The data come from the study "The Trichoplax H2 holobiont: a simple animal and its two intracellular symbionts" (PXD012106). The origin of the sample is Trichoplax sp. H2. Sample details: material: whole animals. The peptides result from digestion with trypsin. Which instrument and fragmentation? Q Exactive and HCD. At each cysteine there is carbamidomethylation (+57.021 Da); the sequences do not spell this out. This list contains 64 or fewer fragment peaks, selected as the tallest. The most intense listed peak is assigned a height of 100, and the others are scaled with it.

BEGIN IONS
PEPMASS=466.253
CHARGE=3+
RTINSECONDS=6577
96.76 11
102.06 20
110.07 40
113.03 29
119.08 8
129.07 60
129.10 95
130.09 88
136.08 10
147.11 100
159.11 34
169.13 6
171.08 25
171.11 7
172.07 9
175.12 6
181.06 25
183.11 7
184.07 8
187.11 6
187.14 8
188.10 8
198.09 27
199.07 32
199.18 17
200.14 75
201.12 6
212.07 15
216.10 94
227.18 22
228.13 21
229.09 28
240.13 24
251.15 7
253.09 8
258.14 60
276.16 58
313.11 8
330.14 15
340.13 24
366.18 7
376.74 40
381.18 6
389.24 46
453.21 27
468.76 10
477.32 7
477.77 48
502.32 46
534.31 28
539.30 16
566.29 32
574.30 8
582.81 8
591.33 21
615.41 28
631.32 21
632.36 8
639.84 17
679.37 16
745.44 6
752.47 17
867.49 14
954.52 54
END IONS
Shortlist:
  TNNLSDHIIIEK (99%)
Chemical formula: C60H101N17O21 | Theoretical neutral mass: 1395.7358 Da | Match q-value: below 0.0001 | Residues the ladder does not order: T1-N2
Matched peaks: Imm-E (102.06); Imm-H (110.07); y1-H2O (129.10); y1-NH3 (130.09); y1 (147.11); int(LS-H2O) (183.11); a2 (188.10); b2-H2O (198.09); b2-NH3 (199.07); int(II-CO) (199.18); int(NL-CO) (200.14); int(LS) (201.12); b2 (216.10); int(II) (227.18); int(NL) (228.13); int(NN) (229.09); int(HI) (251.15); int(DH) (253.09); y2-H2O (258.14); y2 (276.16); b3-NH3 (313.11); b3 (330.14); int(SDH) (340.13); int(DHI) (366.18); y6²⁺ (376.74); y3 (389.24); int(LSDH) (453.21); y8-H2O²⁺ (468.76); int(HIII) (477.32); y8²⁺ (477.77); y4 (502.32); y9²⁺ (534.31); y10-NH3²⁺ (582.81); y10²⁺ (591.33); y5 (615.41); y11-NH3²⁺ (639.84); y6 (752.47); y7 (867.49); y8 (954.52)